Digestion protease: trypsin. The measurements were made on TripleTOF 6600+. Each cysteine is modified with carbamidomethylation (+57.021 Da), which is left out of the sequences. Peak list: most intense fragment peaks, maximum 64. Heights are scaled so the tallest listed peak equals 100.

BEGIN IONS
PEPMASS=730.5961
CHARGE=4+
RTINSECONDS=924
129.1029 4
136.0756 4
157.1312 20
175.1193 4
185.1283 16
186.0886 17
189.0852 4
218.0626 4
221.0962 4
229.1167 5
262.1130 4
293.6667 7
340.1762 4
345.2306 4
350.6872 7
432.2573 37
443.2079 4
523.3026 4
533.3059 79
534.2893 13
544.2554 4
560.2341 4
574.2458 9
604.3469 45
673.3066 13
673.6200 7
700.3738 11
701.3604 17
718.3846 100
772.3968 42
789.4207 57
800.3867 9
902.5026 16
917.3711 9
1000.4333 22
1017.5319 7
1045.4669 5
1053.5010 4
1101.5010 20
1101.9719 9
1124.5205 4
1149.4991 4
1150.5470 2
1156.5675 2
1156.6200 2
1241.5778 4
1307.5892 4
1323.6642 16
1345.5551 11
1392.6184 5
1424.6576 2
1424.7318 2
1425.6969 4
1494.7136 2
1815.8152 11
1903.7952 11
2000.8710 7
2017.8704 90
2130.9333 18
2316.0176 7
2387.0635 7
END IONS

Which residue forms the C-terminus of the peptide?
Arginine (R).

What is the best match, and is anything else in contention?
IAEEMVHGKDNVTSGCSSDLANATSVAR
Estimated confidence: secure

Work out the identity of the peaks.
157.1312  a2
175.1193  y1
185.1283  b2
186.0886  internal AN
189.0852  internal TS
229.1167  internal DL
293.6667  y6-H2O^2+
345.2306  y3
350.6872  y7-H2O^2+
432.2573  y4
443.2079  b4
533.3059  y5
574.2458  b5
604.3469  y6
700.3738  y7-H2O
701.3604  y7-NH3
718.3846  y7
772.3968  y8-NH3
789.4207  y8
902.5026  y9
1000.4333  b19-H2O^2+
1017.5319  y10
1101.5010  b21^2+
1149.4991  b22-H2O^2+
1424.6576  b13
1494.7136  b14-NH3
1815.8152  b17
2000.8710  b19-NH3
2017.8704  b19
2130.9333  b20
2316.0176  b22
2387.0635  b23

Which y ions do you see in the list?
y1, y3, y4, y5, y6, y7, y8, y9 and y10.

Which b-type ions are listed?
b2, b4, b5, b13, b17, b19, b20, b21, b22 and b23.